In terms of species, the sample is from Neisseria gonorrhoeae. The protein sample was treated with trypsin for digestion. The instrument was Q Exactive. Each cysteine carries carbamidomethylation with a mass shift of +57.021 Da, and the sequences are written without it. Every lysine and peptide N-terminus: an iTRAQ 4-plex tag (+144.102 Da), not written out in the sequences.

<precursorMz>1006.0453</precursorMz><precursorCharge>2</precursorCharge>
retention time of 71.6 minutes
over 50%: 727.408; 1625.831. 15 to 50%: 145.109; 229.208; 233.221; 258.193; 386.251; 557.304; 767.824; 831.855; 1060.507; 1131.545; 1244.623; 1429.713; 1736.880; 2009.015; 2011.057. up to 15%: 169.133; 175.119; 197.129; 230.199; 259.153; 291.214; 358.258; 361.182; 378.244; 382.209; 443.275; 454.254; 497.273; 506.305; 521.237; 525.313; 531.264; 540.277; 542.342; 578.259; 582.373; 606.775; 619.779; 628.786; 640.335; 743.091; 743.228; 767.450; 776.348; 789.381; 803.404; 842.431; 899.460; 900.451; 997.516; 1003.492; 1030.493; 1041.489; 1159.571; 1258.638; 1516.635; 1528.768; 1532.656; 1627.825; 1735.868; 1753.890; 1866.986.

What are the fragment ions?
175.119 y1; 361.182 y3; 557.304 y5; 727.408 y7; 842.431 y8; 899.460 y9; 1030.493 y10; 1131.545 y11; 1244.623 y12; 1429.713 y14; 1528.768 y15; 1625.831 y16; 1753.890 y17; 258.193 b1; 386.251 b2; 582.373 b4; 767.450 b6; 540.277 y5-NH3; 1735.868 y17-H2O; 230.199 a1; 358.258 a2; 169.133 int. PV-CO; 197.129 int. PV; 382.209 int. QPVG; 145.109 cleaved tag; 1736.880 y17-H2O 13C

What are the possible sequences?
IQPVGQLTMGDGIPVGER
How sure: 99%
Next best: none
Apparently also in the isolation window: GTVNSANHDNTYDQVVVGAEYDFSK, 3+, precursor 1006.81. Ions: 291.214 y1; 378.244 y2; 525.313 y3; 803.404 y5; 1060.507 y8; 1159.571 y9; 1258.638 y10